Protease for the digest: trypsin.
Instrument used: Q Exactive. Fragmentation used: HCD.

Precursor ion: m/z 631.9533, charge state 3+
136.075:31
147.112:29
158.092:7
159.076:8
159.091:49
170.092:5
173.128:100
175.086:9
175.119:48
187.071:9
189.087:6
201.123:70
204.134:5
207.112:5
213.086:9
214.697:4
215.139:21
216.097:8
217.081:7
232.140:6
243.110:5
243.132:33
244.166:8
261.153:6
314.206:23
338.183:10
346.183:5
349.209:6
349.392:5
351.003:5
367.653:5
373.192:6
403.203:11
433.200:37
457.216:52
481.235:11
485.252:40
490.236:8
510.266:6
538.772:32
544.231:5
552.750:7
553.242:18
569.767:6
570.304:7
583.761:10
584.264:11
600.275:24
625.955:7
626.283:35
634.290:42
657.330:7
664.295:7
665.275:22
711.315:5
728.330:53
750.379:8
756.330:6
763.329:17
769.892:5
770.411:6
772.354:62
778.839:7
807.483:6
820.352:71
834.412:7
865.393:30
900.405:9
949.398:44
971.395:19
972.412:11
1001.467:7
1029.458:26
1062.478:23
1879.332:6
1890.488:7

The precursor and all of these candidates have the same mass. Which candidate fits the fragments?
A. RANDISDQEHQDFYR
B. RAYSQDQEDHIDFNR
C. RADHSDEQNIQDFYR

Final answer: A, RANDISDQEHQDFYR. b and y ion matches: 16 for A, 1 for B and 9 for C.

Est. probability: 99%
Peak assignments: y1 (175.12), y2 (338.18), y3 (485.25), y3++ (243.13), y4 (600.28), y5 (728.33), y6 (865.39), y6++ (433.20), b4 (457.22), b5 (570.30), b6 (657.33), b7 (772.35), b8 (900.41), b9 (1029.46), b10++ (583.76), b13++ (778.84), y1-NH3 (158.09), y5-NH3 (711.32), y8-H2O++ (552.75), y8-NH3++ (553.24), a9 (1001.47), prec-H2O+++ (625.96), prec-NH3+++ (626.28), internal-IS-CO (173.13), internal-IS (201.12), imm(Y) (136.08), b10++ M+1 (584.26)